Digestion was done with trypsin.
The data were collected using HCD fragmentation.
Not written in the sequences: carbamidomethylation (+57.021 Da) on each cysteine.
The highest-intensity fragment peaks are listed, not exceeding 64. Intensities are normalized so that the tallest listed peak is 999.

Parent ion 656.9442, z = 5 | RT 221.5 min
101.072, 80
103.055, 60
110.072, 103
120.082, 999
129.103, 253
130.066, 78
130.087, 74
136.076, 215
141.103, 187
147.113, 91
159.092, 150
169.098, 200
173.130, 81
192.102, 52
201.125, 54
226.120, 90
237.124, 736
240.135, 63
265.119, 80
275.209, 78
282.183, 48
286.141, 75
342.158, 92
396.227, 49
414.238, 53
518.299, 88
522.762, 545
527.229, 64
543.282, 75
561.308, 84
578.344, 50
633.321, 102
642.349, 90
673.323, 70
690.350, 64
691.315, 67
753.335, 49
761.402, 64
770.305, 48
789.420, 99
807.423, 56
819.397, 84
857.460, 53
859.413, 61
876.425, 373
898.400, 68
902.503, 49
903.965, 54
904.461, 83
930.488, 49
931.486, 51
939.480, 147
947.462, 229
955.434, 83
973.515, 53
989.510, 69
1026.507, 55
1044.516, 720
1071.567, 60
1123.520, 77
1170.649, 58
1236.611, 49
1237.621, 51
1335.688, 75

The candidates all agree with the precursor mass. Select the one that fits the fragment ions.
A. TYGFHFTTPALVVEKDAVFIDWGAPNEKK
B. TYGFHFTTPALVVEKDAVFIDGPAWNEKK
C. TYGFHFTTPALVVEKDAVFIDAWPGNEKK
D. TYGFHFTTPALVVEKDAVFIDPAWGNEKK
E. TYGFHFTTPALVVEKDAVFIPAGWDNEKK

E: TYGFHFTTPALVVEKDAVFIPAGWDNEKK. Matched b and y fragment ions: 14 for A, 14 for B, 14 for C, 15 for D and 18 for E.

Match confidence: 0.99
Annotation: 110.072 -> immonium H; 120.082 -> immonium F; 129.103 -> y(1)-H2O; 130.087 -> y(1)-NH3; 136.076 -> immonium Y; 141.103 -> int PA-CO; 147.113 -> y(1); 159.092 -> immonium W; 169.098 -> int PA; 226.120 -> int PAG; 237.124 -> a(2); 265.119 -> b(2); 275.209 -> y(2); 282.183 -> int PAL; 286.141 -> int DAV; 342.158 -> int GFH; 414.238 -> int KDAV; 518.299 -> y(4); 522.762 -> y(9)++; 527.229 -> int PAGWD; 633.321 -> y(5); 753.335 -> b(6); 819.397 -> y(6); 876.425 -> y(7); 903.965 -> b(16)++; 904.461 -> b(16)++ iso1; 939.480 -> b(17)++; 947.462 -> y(8); 955.434 -> b(8); 973.515 -> y(17)++; 1026.507 -> y(9)-H2O; 1044.516 -> y(9); 1123.520 -> b(10); 1236.611 -> b(11); 1237.621 -> b(11) iso1; 1335.688 -> b(12)